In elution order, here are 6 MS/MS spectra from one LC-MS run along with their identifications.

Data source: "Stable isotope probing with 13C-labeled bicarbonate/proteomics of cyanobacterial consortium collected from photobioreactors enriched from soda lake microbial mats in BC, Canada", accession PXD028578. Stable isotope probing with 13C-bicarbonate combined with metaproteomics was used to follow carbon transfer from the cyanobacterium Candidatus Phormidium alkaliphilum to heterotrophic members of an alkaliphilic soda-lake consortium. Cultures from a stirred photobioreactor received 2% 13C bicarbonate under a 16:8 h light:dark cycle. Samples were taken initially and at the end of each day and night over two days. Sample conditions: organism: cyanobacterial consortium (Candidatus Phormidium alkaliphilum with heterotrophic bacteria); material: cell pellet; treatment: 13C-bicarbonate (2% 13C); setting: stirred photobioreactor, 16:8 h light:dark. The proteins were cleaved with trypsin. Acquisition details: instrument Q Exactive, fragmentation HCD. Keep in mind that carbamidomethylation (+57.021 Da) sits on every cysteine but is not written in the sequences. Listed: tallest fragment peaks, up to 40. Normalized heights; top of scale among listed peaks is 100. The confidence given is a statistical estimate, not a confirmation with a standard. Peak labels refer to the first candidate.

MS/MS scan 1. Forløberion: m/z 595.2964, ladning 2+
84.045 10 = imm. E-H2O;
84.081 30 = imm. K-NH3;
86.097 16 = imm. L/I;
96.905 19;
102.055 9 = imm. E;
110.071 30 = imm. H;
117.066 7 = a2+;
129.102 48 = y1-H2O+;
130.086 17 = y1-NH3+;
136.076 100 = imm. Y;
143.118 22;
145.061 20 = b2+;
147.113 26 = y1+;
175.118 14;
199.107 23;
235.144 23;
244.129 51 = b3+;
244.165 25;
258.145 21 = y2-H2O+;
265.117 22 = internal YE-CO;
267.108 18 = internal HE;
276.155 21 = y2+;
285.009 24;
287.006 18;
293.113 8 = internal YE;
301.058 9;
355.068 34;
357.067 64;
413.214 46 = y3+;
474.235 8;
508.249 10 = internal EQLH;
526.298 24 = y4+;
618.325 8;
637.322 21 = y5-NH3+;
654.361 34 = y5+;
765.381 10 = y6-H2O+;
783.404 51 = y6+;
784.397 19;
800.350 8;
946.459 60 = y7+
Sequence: SGVYEQLHEK (prob. 99%)
Elemental formula: C52H80N14O18
Order taken from the database: S1-G2

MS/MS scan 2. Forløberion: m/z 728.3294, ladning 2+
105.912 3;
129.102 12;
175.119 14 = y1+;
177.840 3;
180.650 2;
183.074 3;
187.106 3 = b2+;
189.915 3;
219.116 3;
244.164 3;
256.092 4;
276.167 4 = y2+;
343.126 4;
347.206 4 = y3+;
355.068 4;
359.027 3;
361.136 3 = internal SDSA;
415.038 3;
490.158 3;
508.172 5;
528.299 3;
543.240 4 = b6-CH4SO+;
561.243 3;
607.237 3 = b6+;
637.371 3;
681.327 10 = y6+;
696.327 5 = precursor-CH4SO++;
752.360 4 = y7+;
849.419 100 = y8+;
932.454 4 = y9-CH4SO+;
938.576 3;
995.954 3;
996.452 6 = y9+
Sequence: VSDSAM[+15.9949]PAGNYATR (prob. 99%)
Elemental formula: C59H94N18O23S
Order taken from the database: V1-S2, D3-A5, G9-Y11

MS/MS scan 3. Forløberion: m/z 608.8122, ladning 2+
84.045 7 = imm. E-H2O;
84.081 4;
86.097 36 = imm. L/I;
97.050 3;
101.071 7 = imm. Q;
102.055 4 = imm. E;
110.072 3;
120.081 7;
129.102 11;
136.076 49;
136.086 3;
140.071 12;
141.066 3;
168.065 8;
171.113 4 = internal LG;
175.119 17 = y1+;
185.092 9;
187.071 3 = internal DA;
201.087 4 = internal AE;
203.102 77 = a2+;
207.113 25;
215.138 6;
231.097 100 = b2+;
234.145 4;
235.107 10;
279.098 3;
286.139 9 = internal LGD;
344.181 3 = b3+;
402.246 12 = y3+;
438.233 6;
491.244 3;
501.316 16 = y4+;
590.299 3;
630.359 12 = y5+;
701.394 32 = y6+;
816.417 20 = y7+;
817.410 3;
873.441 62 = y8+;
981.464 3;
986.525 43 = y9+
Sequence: TELGDAEVQVR (prob. 99%)
Elemental formula: C50H85N15O20
Order taken from the database: T1-E2, Q9-V10

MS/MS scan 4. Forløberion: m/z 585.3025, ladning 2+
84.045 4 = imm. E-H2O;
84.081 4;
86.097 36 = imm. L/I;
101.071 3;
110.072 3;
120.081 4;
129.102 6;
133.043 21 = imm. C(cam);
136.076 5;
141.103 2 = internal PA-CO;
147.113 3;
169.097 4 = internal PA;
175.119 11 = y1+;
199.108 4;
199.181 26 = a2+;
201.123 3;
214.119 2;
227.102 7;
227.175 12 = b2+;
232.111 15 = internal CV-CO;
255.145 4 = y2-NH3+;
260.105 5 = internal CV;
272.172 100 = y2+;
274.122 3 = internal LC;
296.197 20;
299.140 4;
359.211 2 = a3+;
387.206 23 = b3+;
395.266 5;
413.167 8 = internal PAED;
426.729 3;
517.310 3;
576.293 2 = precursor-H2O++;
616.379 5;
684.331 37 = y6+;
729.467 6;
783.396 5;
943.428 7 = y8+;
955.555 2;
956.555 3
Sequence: LLCVPAEDPR (prob. 99%)
Elemental formula: C50H84N14O16S
Order taken from the database: P5-D8

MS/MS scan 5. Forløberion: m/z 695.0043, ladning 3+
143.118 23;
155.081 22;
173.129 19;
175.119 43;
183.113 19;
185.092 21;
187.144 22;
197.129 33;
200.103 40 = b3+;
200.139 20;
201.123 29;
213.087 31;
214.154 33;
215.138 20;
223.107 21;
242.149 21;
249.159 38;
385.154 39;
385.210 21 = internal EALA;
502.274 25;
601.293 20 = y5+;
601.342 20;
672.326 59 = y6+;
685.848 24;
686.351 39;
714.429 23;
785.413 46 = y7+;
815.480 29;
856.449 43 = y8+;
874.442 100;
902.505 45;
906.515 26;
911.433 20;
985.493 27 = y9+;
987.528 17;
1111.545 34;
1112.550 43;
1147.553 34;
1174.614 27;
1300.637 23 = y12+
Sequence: AGASYYGISDLEALATDTHK (prob. 90%)
Elemental formula: C91H139N23O33
Order taken from the database: A1-A3, S4-I8, S9-L11, T16-K20

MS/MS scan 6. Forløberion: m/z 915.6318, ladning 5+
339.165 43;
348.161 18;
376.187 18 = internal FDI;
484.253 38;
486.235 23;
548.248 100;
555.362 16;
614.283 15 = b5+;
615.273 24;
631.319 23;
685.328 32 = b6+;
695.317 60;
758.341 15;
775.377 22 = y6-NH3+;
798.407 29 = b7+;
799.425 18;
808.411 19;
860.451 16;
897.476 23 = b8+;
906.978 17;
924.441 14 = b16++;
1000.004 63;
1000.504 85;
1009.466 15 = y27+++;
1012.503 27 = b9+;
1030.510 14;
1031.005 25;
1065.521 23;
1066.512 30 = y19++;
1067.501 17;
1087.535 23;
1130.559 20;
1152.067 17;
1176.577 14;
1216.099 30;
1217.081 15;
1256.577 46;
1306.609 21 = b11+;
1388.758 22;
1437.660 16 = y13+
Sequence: RDNVEALVDYMKNPTTFDGEFDISELHPATSSSDIFPEMR (prob. 90%)
Elemental formula: C199H301N51O69S2
Order taken from the database: R1-E5, Y10-M11, K12-N13, P14-T16, F17-F21, D22-H27, P28-R40